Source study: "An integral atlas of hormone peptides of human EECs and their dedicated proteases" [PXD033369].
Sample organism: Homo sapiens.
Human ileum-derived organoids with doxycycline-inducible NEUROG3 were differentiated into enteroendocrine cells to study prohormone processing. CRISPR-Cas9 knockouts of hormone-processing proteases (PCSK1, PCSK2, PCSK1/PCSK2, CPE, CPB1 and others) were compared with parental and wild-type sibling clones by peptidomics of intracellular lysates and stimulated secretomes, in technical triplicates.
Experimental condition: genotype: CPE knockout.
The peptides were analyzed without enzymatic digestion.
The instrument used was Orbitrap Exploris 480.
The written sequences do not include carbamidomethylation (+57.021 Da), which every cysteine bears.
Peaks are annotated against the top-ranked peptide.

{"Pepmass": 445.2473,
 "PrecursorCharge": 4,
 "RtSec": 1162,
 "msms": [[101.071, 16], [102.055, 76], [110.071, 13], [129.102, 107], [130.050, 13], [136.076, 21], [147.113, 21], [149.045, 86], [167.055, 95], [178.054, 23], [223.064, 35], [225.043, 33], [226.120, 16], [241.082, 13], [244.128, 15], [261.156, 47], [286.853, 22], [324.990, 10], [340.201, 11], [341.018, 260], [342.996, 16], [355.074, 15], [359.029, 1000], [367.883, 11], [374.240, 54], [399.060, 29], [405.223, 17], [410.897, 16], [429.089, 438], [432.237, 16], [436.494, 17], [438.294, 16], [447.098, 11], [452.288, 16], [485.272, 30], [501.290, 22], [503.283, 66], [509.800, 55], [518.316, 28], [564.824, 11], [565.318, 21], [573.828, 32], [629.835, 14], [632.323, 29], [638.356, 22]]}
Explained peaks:
y1 +K: 147.11
y2 +N: 261.16
y3 +L: 374.24
y4 +E: 503.28
y5 +E: 632.32
b7^2+: 452.29
b8^2+ +D: 509.80
b8^3+: 340.20
b9^2+ +Q: 573.83
b10^2+ +E: 638.36
y1-H2O: 129.10
y2-NH3: 244.13
y4-H2O: 485.27
b8-NH3^2+: 501.29
b9-H2O^2+: 564.82
b9-NH3^2+: 565.32
b10-NH3^2+: 629.84
imm Q: 101.07
imm E: 102.06
imm Y: 136.08
Sequence: KIKEKYIDQEELNK (prob. 0.99)
PTMs: none
Formula: C79H132N20O26
Calculated mass: 1776.9622 Da
Mass error: -1.2 ppm
Backbone bonds with an ion: 7 of 13
Stretches of unproven order: K1-I7